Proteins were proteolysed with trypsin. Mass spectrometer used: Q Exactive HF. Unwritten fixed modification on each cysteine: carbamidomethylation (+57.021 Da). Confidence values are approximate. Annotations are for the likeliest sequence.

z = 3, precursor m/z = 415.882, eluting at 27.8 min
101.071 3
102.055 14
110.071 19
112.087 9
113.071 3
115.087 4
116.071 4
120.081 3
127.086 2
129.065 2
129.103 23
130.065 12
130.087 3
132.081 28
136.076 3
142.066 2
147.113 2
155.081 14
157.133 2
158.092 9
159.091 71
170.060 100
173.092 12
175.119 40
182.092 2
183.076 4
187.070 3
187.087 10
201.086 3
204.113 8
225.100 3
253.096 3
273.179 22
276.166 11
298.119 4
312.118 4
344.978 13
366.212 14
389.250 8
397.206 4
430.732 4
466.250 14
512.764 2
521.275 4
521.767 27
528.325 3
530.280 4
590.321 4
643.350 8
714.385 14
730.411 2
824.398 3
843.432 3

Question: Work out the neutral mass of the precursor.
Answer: Neutral mass: 1244.624 Da; formula: (m/z − 1.00728) × 3.

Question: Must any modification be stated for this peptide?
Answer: No, nothing to report.

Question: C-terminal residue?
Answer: Arginine, symbol R.

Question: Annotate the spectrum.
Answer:
mz,ion
175.119,y1+ +R
276.166,y2+ +T
389.250,y3+ +L
273.179,y4++ +R
366.212,y6++ +AD
430.732,y7++ +E
466.250,y8++ +A
530.280,y9++ +Q
158.092,y1-NH3+
528.325,y4-NH3+
643.350,y5-NH3+
714.385,y6-NH3+
843.432,y7-NH3+
521.275,y9-H2O++
521.767,y9-NH3++
298.119,b2-NH3+
173.092,int. AE-CO
183.076,int. AE-H2O
187.070,int. AD
201.086,int. AE
101.071,imm(Q)
102.055,imm(E)
112.087,imm(R-NH3)
159.091,imm(W)

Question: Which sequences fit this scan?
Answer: WQAEADRLTR (confident)

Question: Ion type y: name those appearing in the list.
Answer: y1, y2, y3, y4, y6, y7, y8 and y9.

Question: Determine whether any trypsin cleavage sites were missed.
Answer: 1 missed, following R7.

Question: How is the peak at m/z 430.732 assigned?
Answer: Peak at m/z 430.732, assigned y7++: the last 7 residues (EADRLTR), charge 2+.

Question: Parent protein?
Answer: Lipopolysaccharide assembly protein A domain-containing protein (HYPDE_34588, N0B504, Hyphomicrobium denitrificans), residues 84 to 93.